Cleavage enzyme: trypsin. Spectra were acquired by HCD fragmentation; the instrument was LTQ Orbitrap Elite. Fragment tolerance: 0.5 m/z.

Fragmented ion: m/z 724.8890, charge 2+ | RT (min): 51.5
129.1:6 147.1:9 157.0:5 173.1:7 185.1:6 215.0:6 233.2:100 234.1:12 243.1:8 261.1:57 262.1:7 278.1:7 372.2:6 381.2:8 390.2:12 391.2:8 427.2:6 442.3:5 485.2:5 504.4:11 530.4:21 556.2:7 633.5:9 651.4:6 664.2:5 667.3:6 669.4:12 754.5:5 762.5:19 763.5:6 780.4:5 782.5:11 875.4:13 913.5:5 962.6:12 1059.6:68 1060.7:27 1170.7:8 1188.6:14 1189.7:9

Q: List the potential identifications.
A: {"FLEPSIEELLMK": "99%"}

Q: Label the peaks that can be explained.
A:
129.1  y1-H2O
147.1  y1
233.2  a2
243.1  b2-H2O
261.1  b2
278.1  y2
372.2  b3-H2O
390.2  b3
391.2  y3
504.4  y4
530.4  y9++
556.2  b5-H2O
633.5  y5
651.4  y11++
669.4  b6-H2O
762.5  y6
763.5  y6 isotope
875.4  y7
962.6  y8
1059.6  y9
1060.7  y9 isotope
1170.7  y10-H2O
1188.6  y10
1189.7  y10 isotope